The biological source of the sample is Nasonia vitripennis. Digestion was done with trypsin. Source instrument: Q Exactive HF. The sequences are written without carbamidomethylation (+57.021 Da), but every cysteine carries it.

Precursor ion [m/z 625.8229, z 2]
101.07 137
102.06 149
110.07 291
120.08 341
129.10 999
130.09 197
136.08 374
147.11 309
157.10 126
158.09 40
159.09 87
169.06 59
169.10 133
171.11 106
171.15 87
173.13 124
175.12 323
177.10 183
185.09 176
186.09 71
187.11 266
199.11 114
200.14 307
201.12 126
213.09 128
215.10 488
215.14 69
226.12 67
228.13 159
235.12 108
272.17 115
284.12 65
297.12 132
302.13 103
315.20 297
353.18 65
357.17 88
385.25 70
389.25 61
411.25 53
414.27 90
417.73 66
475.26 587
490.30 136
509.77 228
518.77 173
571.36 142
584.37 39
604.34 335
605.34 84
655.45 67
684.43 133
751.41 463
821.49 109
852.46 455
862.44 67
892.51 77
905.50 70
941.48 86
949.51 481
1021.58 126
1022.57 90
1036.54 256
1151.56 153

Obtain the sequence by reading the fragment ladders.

Taking the precursor at m/z 625.8229 with its charge of 2+, we get a neutral mass of 1249.631 Da.

Reading the y ions from the C-terminus, with water plus a proton (19.018) as the start:
y1 175.12: +156.10 = R
y3 389.25: +214.13 = a gap that may be L/I + T (this step gives no order)
y4 490.30: +101.05 = T
y5 604.34: +114.04 = N
y6 751.41: +147.07 = F
y7 852.46: +101.05 = T
y8 949.51: +97.05 = P
y9 1036.54: +87.03 = S
y10 1151.56: +115.02 = D
The last y ion falls 99.08 short of MH+, which corresponds to V

b series, read from the N-terminus, starting from a proton (1.007):
b2 215.10: +214.09 = a gap that may be D + V (this step gives no order)
b3 302.13: +87.03 = S

That gives VDSPTFNT{214.13}R; these steps do not settle the rest.

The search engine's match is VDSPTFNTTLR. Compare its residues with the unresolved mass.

TL weighs 214.132, for the gap of 214.13.
Whole peptide: calculated 1249.630 Da, measured 1249.631.

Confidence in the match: almost certain, 99%
Peaks accounted for:
  120.08 F immonium
  157.10 internal SP-CO
  158.09 y_1-NH3
  171.11 internal PT-CO
  175.12 y_1
  185.09 internal SP
  187.11 a_2
  199.11 internal PT
  215.10 b_2
  215.14 internal TL
  284.12 b_3-H2O
  302.13 b_3
  389.25 y_3
  417.73 y_7-H2O^2
  475.26 y_8^2
  490.30 y_4
  509.77 y_9-H2O^2
  518.77 y_9^2
  604.34 y_5
  751.41 y_6
  852.46 y_7
  949.51 y_8
  1036.54 y_9
  1151.56 y_10
Probable second peptide in the scan: NIEAHLSVPLR, charge 2, m/z 624.86; its peaks: b_2 228.13, b_3 357.17, y_3 385.25, y_5 571.36, y_6 684.43, y_7 821.49, y_9 1021.58